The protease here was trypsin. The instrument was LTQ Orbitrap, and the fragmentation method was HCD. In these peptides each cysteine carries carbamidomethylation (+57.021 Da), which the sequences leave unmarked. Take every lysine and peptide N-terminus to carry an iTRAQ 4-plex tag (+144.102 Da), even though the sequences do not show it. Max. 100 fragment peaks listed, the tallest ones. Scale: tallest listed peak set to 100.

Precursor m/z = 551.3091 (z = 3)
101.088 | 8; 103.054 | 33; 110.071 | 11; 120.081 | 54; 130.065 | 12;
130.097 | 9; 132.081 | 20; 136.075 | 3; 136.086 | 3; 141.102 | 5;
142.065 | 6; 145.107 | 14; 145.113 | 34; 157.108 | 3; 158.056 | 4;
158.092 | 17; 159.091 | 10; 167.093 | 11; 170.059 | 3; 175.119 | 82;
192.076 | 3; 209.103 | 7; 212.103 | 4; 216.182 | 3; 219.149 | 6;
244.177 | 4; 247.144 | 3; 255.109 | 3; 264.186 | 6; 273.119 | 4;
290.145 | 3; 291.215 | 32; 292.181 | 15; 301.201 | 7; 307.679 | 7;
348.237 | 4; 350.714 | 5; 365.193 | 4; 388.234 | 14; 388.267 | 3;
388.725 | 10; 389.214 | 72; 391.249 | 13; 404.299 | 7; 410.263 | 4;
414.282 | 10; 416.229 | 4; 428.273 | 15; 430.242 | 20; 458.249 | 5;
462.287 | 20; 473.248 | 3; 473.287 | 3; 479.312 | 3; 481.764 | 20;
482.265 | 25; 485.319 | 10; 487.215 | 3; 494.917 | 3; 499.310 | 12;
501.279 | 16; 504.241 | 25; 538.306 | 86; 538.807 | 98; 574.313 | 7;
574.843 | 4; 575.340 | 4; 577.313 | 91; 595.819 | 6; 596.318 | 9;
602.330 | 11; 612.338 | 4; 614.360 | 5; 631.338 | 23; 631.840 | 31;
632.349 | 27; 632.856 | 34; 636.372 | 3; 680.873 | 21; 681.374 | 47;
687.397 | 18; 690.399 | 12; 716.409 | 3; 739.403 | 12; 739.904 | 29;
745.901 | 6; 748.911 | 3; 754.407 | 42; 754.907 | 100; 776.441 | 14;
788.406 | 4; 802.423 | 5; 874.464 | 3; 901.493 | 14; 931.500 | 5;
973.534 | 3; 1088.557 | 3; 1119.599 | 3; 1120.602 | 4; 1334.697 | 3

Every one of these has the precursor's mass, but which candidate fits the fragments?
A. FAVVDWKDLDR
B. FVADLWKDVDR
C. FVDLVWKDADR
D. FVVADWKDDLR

Selected: B, FVADLWKDVDR.

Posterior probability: 99%
Labelled peaks:
120.081	F immonium
157.108	y1-H2O
158.092	y1-NH3
159.091	W immonium
175.119	y1
264.186	a1
273.119	y2-NH3
290.145	y2
292.181	b1
388.234	int. KD
388.725	y5(2+)
389.214	y3
391.249	b2
462.287	b3
473.248	y6-NH3(2+)
481.764	y6(2+)
482.265	y6(2+) iso1
487.215	y4-NH3
504.241	y4
538.306	y7(2+)
538.807	y7(2+) iso1
574.313	int. WKD
574.843	b7(2+)
575.340	b7(2+) iso1
577.313	b4
595.819	y8(2+)
602.330	int. KDVD
631.338	y9(2+)
631.840	y9(2+) iso1
632.349	b8(2+)
632.856	b8(2+) iso1
680.873	y10(2+)
687.397	int. DLWK
690.399	b5
739.403	b10(2+)
776.441	y5